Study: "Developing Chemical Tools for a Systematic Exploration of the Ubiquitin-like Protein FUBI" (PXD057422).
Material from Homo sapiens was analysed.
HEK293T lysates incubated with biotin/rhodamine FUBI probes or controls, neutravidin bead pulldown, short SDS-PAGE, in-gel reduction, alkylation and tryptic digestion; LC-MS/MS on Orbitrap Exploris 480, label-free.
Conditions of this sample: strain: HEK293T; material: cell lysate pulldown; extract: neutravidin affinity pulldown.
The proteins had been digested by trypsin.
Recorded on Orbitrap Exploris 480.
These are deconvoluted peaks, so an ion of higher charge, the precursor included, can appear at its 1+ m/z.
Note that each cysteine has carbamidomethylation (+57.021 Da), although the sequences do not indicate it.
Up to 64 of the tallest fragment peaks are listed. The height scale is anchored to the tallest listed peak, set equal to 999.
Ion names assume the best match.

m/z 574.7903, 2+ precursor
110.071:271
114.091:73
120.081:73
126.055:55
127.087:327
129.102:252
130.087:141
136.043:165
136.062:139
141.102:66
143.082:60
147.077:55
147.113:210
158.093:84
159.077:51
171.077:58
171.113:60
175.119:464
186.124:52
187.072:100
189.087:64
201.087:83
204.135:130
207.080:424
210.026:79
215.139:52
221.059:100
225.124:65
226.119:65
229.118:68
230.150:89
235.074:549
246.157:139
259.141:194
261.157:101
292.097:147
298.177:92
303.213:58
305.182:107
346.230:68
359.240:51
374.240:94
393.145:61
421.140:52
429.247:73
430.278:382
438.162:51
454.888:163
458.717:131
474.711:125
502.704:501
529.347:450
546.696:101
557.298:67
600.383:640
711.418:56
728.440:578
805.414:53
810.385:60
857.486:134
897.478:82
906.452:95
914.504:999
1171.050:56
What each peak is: y1+ 175.119, y2+ 246.157, y3+ 359.240, y4+ 430.278, y5+ 529.347, y6+ 600.383, y7+ 728.440, y8+ 857.486, y8++ 429.247, y9+ 914.504, b2+ 235.074, b3+ 292.097, b4+ 421.140, y1-NH3+ 158.093, y7-NH3+ 711.418, y9-NH3+ 897.478, a2+ 207.080, a4+ 393.145, internal GE-CO 159.077, internal AV 171.113, internal GE 187.072, internal M(+31.99)G 221.059
Ranking:
  AM(+31.99)GEQAVALAR (confidence 85%)
  something unlisted (confidence 15%)
Monoisotopic mass: 1147.5656 Da
Error: +0.4 ppm
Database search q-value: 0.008
Protein's organism: Homo sapiens